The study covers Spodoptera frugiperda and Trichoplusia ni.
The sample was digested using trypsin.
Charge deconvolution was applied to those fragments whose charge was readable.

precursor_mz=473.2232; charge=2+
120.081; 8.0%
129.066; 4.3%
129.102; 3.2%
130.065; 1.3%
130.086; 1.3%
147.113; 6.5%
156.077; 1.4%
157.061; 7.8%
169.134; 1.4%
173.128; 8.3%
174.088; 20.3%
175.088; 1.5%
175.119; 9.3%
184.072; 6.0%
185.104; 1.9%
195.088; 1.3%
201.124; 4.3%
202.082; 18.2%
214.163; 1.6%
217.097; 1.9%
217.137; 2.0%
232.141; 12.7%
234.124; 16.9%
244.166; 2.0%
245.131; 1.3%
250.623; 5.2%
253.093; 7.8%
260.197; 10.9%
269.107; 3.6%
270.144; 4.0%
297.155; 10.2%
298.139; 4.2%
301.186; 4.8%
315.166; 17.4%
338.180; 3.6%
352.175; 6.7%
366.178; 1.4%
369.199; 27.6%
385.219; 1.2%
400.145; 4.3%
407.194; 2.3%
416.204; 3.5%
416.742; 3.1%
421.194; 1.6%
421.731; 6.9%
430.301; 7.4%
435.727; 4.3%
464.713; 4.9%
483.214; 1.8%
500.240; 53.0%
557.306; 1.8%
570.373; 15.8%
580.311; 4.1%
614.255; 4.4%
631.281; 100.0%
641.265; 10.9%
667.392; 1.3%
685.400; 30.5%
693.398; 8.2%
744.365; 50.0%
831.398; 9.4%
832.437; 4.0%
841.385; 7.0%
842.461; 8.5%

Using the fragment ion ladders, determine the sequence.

Precursor: m/z 473.2232; charge: 2+; neutral mass: 944.432 Da.

Beginning at water plus a proton (19.018), read the y ions from the C-terminus:
y1 175.119: +156.101 = R
y2 232.141: +57.022 = G
y3 369.199: +137.058 = H
y4 500.240: +131.041 = M
y5 631.281: +131.041 = M
y6 744.365: +113.084 = L/I
y7 831.398: +87.033 = S
Subtracting the last y ion from MH+: 114.04 = N

From the N-terminus, the b series, with one proton (1.007) as its origin:
b2 202.082: +201.075 = a mass that would fit N + S
b3 315.166: +113.084 = L/I

The matched peptide reads NSLMMHGR and has a calculated mass of 944.432 Da. Telling L from I takes more than these masses.

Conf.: 99%
Ion assignments:
* 173.128 = int(SL-CO)
* 174.088 = a2
* 175.119 = y1
* 184.072 = b2-H2O
* 195.088 = int(HG)
* 201.124 = int(SL)
* 202.082 = b2
* 217.137 = int(LM-CO)
* 232.141 = y2
* 245.131 = int(LM)
* 250.623 = y4(2+)
* 269.107 = int(MH)
* 297.155 = b3-H2O
* 298.139 = b3-NH3
* 315.166 = b3
* 352.175 = y3-NH3
* 369.199 = y3
* 400.145 = int(MMH)
* 407.194 = y7-H2O(2+)
* 416.204 = y7(2+)
* 464.713 = precursor-NH3(2+)
* 483.214 = y4-NH3
* 500.240 = y4
* 614.255 = y5-NH3
* 631.281 = y5
* 744.365 = y6
* 831.398 = y7